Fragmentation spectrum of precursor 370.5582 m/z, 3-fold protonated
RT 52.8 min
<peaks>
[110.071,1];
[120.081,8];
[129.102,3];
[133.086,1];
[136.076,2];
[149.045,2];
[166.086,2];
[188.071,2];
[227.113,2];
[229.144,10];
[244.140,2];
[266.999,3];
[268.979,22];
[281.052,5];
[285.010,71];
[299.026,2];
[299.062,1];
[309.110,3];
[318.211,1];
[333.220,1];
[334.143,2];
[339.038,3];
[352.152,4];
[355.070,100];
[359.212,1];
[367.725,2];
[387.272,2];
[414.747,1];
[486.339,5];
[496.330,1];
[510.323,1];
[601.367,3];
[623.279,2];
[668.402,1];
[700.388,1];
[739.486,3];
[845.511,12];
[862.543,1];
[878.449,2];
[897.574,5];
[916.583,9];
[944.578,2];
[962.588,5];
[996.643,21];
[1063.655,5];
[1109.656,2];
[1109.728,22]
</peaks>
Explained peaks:
166.086: y1
244.140: b2
359.212: b6 2+
845.511: b7
944.578: b8
227.113: b2-NH3
700.388: b6-NH3
414.747: b7-NH3 2+
916.583: a8
1109.656: precursor
120.081: Imm-F
Candidate: RSFRVAKVF, highly likely, 90%
Modifications: none; Elemental formula: C52H84N16O11; Theoretical neutral mass: 1108.6505 Da; Matched intensity: 12%; Backbone bonds with an ion: 4 of 8; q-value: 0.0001; Protein: WD repeat-containing protein 82 (WDR82, Q6UXN9); Position in protein: 9-17; Observed mass: 1108.653 Da
Looks chimeric with: SRYTDVRLV/3 at m/z 370.21, with y3 387.272, y4 486.339, y5 601.367, b5 623.279, b7 878.449

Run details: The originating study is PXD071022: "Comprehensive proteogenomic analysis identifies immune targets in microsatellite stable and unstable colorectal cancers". organism=Homo sapiens. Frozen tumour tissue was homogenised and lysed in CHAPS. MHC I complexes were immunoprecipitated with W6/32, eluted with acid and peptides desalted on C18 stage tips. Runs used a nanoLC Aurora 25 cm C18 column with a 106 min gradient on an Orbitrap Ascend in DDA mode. The sample: material: primary tumor tissue (colon); clinical group: colorectal adenocarcinoma; extract: HLA class I peptides (W6/32 immunoprecipitation). Take into account that no protease digestion was applied to these peptides. Measurements were performed with Orbitrap Ascend as the instrument.